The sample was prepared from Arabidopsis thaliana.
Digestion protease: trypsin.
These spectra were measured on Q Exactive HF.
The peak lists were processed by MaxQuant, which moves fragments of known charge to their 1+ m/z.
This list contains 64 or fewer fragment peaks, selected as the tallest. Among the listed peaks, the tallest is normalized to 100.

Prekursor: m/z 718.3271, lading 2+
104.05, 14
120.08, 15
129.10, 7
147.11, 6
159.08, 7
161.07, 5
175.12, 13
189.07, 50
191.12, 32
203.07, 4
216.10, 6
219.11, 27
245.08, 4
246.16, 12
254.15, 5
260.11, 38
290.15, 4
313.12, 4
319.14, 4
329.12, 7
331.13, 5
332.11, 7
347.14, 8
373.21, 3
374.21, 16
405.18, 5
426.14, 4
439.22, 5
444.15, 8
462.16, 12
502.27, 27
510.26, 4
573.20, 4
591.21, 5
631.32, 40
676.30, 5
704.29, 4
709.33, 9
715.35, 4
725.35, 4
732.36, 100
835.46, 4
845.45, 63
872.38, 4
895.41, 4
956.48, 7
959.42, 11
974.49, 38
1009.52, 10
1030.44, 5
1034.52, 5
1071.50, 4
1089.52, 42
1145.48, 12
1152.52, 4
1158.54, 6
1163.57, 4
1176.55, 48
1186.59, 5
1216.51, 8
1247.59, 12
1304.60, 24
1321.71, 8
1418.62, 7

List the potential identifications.
MGASDELTEQQAR (confidence 0.99)

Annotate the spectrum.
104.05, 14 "M immonium"
120.08, 15 "?"
129.10, 7 "?"
147.11, 6 "?"
159.08, 7 "internal AS"
161.07, 5 "a2"
175.12, 13 "y1"
189.07, 50 "b2"
191.12, 32 "?"
203.07, 4 "internal SD"
216.10, 6 "internal GAS"
219.11, 27 "?"
245.08, 4 "internal DE"
246.16, 12 "y2"
254.15, 5 "?"
260.11, 38 "b3"
290.15, 4 "?"
313.12, 4 "?"
319.14, 4 "a4"
329.12, 7 "b4-18"
331.13, 5 "internal GASD"
332.11, 7 "internal SDE"
347.14, 8 "b4"
373.21, 3 "?"
374.21, 16 "y3"
405.18, 5 "?"
426.14, 4 "?"
439.22, 5 "?"
444.15, 8 "b5-18"
462.16, 12 "b5"
502.27, 27 "y4"
510.26, 4 "?"
573.20, 4 "b6-18"
591.21, 5 "b6"
631.32, 40 "y5"
676.30, 5 "?"
704.29, 4 "b7"
709.33, 9 "p-18^2"
715.35, 4 "?"
725.35, 4 "?"
732.36, 100 "y6"
835.46, 4 "?"
845.45, 63 "y7"
872.38, 4 "?"
895.41, 4 "?"
956.48, 7 "y8-18"
959.42, 11 "?"
974.49, 38 "y8"
1009.52, 10 "?"
1030.44, 5 "?"
1034.52, 5 "?"
1071.50, 4 "y9-18"
1089.52, 42 "y9"
1145.48, 12 "?"
1152.52, 4 "?"
1158.54, 6 "y10-18"
1163.57, 4 "?"
1176.55, 48 "y10"
1186.59, 5 "?"
1216.51, 8 "?"
1247.59, 12 "y11"
1304.60, 24 "y12"
1321.71, 8 "?"
1418.62, 7 "?"

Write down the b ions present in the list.
b2, b3, b4, b5, b6 and b7.

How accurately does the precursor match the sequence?
The deviation from the calculated m/z of 718.3277 is -0.9 ppm.

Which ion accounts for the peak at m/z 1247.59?
m/z 1247.59 = y11; the last 11 residues (ASDELTEQQAR), charge 1+.